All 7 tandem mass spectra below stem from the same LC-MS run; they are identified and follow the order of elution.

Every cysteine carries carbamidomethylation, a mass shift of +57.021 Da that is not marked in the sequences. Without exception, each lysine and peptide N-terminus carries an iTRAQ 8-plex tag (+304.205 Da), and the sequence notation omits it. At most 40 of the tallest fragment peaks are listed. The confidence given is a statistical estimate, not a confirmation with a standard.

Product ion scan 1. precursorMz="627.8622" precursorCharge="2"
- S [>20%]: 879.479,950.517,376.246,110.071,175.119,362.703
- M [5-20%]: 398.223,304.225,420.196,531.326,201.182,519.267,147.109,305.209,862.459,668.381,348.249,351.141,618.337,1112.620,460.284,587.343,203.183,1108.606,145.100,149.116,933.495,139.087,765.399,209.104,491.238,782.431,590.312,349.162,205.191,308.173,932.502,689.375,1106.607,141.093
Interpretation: APNHAVVSR (confident)
Formula: C47[13C]7H91N18[15N]O15
Theoretical neutral mass: 1253.7147 Da
Precursor neutral mass: 1253.710 Da
Peak identities: [(879.479, "y_8"), (376.246, "b_1"), (110.071, "Imm-H"), (175.119, "y_1"), (362.703, "b_4 2+"), (398.223, "b_5 2+"), (420.196, "int(PNHA)"), (531.326, "y_5"), (519.267, "int(PNHAV)"), (305.209, "cleaved tag"), (862.459, "y_8-NH3"), (668.381, "y_6"), (348.249, "a_1"), (618.337, "int(PNHAVV)"), (460.284, "y_4"), (587.343, "b_3"), (765.399, "y_7-NH3"), (209.104, "int(HA)"), (782.431, "y_7"), (349.162, "int(PNH)")]

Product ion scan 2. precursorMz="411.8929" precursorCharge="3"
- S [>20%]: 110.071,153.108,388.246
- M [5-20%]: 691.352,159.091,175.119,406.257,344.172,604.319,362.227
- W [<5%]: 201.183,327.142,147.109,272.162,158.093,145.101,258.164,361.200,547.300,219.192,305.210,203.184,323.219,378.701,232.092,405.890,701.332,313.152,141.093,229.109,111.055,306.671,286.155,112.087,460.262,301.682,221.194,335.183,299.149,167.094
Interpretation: THSGSVWR (confident)
Formula: C47[13C]7H84N17[15N]O15
Theoretical neutral mass: 1232.6569 Da
Precursor neutral mass: 1232.657 Da
Peak identities: [(110.071, "Imm-H"), (691.352, "y_6"), (159.091, "Imm-W"), (175.119, "y_1"), (406.257, "b_1"), (344.172, "y_2-NH3"), (604.319, "y_5"), (272.162, "b_2 2+"), (158.093, "y_1-NH3"), (361.200, "y_2"), (547.300, "y_4"), (305.210, "cleaved tag"), (378.701, "b_5-H2O 2+"), (232.092, "int(SGS)"), (405.890, "precursor-H2O 3+"), (306.671, "b_3-H2O 2+"), (286.155, "int(VW)"), (112.087, "Imm-R-NH3"), (460.262, "y_3"), (335.183, "b_4-H2O 2+")]

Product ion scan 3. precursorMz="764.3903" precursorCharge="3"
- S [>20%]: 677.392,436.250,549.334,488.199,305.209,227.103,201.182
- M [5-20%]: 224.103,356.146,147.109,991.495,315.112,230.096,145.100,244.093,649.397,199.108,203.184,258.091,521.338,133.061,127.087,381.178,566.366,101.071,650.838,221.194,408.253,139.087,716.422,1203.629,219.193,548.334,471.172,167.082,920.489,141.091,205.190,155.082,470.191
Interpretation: MLQPCGPPADKPEEN (confident)
Formula: C84[13C]14H159N25[15N]2O31S2
Theoretical neutral mass: 2290.1547 Da
Precursor neutral mass: 2290.149 Da
Peak identities: [(677.392, "b_3"), (436.250, "b_1"), (549.334, "b_2"), (488.199, "y_4"), (305.209, "cleaved tag"), (227.103, "int(PE)"), (356.146, "int(PEE)"), (991.495, "b_6"), (315.112, "int(PCG)"), (230.096, "int(PC-CO)"), (244.093, "y_2-H2O"), (649.397, "a_3"), (199.108, "int(PE-CO)"), (258.091, "int(PC)"), (521.338, "a_2"), (133.061, "y_1"), (127.087, "int(GP-CO)"), (381.178, "int(PPAD)"), (101.071, "Imm-Q"), (650.838, "y_9 2+"), (408.253, "a_1"), (716.422, "int(PADK)"), (1203.629, "y_8"), (548.334, "int(DK)"), (471.172, "y_4-NH3"), (920.489, "y_5"), (155.082, "int(GP)"), (470.191, "y_4-H2O")]

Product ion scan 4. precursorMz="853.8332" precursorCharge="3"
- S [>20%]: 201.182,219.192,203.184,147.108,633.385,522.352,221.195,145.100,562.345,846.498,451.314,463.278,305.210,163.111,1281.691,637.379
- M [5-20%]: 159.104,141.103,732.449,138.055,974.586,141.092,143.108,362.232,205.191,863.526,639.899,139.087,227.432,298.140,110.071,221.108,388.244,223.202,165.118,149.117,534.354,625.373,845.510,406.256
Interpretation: TGVAVNKPAEFTVDAK (confident)
Formula: C94[13C]21H191N28[15N]3O33
Theoretical neutral mass: 2558.4836 Da
Precursor neutral mass: 2558.478 Da
Peak identities: [(633.385, "b_4"), (522.352, "y_2"), (562.345, "b_3"), (846.498, "b_6"), (451.314, "y_1"), (463.278, "b_2"), (305.210, "cleaved tag"), (1281.691, "y_9"), (637.379, "y_3"), (732.449, "b_5"), (639.899, "b_7 2+"), (298.140, "int(PAE)"), (534.354, "a_3"), (406.256, "b_1")]

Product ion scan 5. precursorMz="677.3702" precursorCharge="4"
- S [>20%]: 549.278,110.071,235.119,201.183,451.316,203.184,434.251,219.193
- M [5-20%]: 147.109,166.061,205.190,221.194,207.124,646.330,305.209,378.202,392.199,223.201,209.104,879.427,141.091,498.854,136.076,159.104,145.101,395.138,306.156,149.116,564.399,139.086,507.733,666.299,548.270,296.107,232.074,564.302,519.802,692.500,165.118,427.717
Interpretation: EDPHACYATVFDKLK (confident)
Formula: C101[13C]21H192N29[15N]3O34S
Theoretical neutral mass: 2705.4615 Da
Precursor neutral mass: 2705.452 Da
Peak identities: [(549.278, "b_2"), (110.071, "Imm-H"), (235.119, "int(PH)"), (451.316, "y_1"), (434.251, "b_1"), (207.124, "int(PH-CO)"), (646.330, "b_3"), (305.209, "cleaved tag"), (392.199, "b_4 2+"), (209.104, "int(HA)"), (498.854, "y_3 2+"), (136.076, "Imm-Y"), (395.138, "int(ACY)"), (306.156, "int(PHA)"), (564.399, "y_2"), (507.733, "b_6 2+"), (666.299, "b_9-H2O 2+"), (232.074, "int(AC)"), (427.717, "b_5 2+")]

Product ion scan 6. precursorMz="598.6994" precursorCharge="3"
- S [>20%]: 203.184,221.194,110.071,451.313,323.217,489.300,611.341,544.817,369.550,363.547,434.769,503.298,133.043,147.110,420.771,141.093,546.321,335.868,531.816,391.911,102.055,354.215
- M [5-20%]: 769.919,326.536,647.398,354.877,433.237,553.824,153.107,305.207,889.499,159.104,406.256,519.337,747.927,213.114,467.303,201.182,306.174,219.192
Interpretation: TLQNQLVELK (probable)
Formula: C66[13C]14H140N20[15N]2O23
Theoretical neutral mass: 1793.0872 Da
Precursor neutral mass: 1793.076 Da
Peak identities: [(451.313, "y_1"), (102.055, "Imm-E"), (647.398, "b_3"), (305.207, "cleaved tag"), (889.499, "b_5"), (406.256, "b_1"), (519.337, "b_2")]

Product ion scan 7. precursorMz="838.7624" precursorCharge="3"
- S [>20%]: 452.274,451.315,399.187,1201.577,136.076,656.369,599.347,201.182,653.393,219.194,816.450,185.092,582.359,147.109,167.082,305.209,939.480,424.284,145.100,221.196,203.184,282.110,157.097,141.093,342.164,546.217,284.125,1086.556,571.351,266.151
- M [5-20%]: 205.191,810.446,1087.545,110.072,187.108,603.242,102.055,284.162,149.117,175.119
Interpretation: FFGPGEFDPSVDVYAMK (confident)
Formula: C104[13C]14H172N24[15N]2O32S
Theoretical neutral mass: 2513.2762 Da
Precursor neutral mass: 2513.265 Da
Peak identities: [(452.274, "b_1"), (451.315, "y_1"), (399.187, "int(DPSV)"), (1201.577, "b_8"), (136.076, "Imm-Y"), (656.369, "b_3"), (599.347, "b_2"), (653.393, "y_3"), (816.450, "y_4"), (185.092, "int(PS)"), (582.359, "y_2"), (167.082, "int(PS-H2O)"), (305.209, "cleaved tag"), (939.480, "b_6"), (424.284, "a_1"), (157.097, "int(PS-CO)"), (546.217, "int(PGEFD)"), (284.125, "int(PGE)"), (1086.556, "b_7"), (571.351, "a_2"), (266.151, "int(PSV-H2O)"), (810.446, "b_5"), (187.108, "int(SV)"), (102.055, "Imm-E"), (284.162, "int(PSV)")]

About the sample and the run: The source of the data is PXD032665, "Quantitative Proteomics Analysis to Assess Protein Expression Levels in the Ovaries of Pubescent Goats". The sample was obtained from Capra hircus. The study compares ovarian protein abundance between prepubertal and pubertal goats of an indigenous breed to find proteins linked to puberty onset. Left ovaries from three prepubertal and three pubertal goats were labelled with iTRAQ, pooled and analysed together by LC-MS/MS. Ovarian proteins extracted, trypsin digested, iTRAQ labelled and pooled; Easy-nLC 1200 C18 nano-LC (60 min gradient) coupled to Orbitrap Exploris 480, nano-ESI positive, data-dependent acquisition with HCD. The sample: strain: Anhui white goat; material: ovary; itraq mix: prepubertal and pubertal ovaries. enzyme=trypsin.